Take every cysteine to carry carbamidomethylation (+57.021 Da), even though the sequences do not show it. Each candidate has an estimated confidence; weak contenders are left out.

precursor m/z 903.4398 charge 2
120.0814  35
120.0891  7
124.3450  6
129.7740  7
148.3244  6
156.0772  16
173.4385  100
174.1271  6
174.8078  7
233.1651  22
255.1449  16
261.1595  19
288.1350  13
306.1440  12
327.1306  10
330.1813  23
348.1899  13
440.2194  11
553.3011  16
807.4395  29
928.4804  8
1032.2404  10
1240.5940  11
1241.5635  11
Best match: LFSAFSGSSDPDNLIVH, highly likely, 90%
Modifications: none | Chemical formula: C81H120N20O27 | Monoisotopic mass: 1804.8632 Da | Error: +1.0 ppm | Share of listed intensity explained: 57% | Source protein: Afadin- and alpha-actinin-binding protein (Ssx2ip, Q8VC66) | Location: 496-512 | Organism: Mus musculus | Precursor neutral mass: 1804.865 Da
Fragment annotation: 120.0814: F immonium | 156.0772: y1 | 233.1651: a2 | 255.1449: y2 | 261.1595: b2 | 288.1350: internal FSA-H2O | 306.1440: internal FSA | 327.1306: internal PDN | 330.1813: b3-H2O | 348.1899: b3 | 553.3011: internal PDNLI | 807.4395: y7 | 1240.5940: y12

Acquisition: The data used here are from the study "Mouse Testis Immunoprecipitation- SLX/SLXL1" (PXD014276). The material is from Mus musculus. Testis lysate IP with SLX/SLXL1 antibody on protein A Dynabeads, on-bead trypsin digestion, C18 desalting, nano LC (C18 50 cm, 180 min gradient), Orbitrap Fusion, data-dependent CID. Recorded for this sample: material: testis lysate; treatment: SLX/SLXL1 antibody immunoprecipitation. The peptides come from proteins digested with trypsin. Fragmentation by HCD.